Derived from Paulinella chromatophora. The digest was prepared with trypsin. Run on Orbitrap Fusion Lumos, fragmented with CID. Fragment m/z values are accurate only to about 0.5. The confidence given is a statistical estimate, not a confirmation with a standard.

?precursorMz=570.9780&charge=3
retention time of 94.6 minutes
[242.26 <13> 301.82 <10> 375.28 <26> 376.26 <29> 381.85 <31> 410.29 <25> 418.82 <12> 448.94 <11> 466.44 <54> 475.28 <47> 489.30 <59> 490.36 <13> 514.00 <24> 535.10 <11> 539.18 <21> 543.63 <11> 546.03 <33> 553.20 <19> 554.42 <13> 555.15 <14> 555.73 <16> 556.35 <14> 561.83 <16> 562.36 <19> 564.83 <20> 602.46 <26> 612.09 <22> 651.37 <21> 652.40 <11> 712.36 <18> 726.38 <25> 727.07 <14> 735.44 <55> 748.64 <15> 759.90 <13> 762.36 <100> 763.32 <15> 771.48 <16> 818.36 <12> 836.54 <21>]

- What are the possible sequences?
  VAAPAPLDTLC(cam)INSIR 99%

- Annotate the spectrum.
  b3 (242.26), y3 (375.28), y6++ (381.85), b5 (410.29), b9++ (418.82), b10-H2O++ (466.44), b10++ (475.28), y4 (489.30), y4 M+1 (490.36), y5 (602.46), b12++ (612.09), y11++ (651.37), b14++ (712.36), b8 or y13++ (735.44), b15-H2O++ (759.90), y6 (762.36), y6 M+1 (763.32), b9 (836.54)

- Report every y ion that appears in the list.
  y3, y4, y5, y6 and y11.

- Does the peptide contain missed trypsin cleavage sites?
  Zero missed sites.